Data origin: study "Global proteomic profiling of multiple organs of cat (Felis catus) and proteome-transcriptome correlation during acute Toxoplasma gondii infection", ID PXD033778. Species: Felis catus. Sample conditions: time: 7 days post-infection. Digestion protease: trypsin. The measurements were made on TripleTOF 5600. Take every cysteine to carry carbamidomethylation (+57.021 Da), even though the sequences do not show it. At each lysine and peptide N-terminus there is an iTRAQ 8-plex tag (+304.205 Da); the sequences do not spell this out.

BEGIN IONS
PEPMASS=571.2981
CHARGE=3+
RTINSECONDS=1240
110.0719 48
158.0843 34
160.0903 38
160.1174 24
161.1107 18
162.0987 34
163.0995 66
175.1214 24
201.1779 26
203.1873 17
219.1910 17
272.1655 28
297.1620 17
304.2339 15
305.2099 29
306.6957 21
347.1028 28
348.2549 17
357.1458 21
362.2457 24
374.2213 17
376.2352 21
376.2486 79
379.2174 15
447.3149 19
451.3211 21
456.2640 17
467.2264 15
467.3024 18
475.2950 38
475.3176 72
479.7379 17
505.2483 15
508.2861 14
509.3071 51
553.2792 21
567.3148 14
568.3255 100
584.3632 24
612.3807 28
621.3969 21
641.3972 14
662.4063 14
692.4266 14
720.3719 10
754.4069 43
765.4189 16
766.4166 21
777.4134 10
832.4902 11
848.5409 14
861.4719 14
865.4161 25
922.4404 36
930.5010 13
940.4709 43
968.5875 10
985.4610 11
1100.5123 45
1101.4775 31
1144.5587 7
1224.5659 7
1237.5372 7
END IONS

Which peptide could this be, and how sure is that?
AVHCGEWPAQPR
Estimated probability: 0.90

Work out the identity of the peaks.
| m/z | ion |
|---|---|
| 175.1214 | y1 |
| 568.3255 | y5 |
| 754.4069 | y6 |
| 940.4709 | y8 |
| 1100.5123 | y9 |
| 1237.5372 | y10 |
| 376.2486 | b1 |
| 475.3176 | b2 |
| 612.3807 | b3 |
| 306.6957 | b3²⁺ |
| 479.7379 | b6²⁺ |
| 1144.5587 | b7 |
| 865.4161 | y7-H2O |
| 922.4404 | y8-H2O |
| 348.2549 | a1 |
| 447.3149 | a2 |
| 347.1028 | internal CGE |
| 110.0719 | Imm-H |

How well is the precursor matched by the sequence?
Using the theoretical m/z of 571.2928, one obtains an error of +9.2 ppm.

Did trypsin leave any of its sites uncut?
None.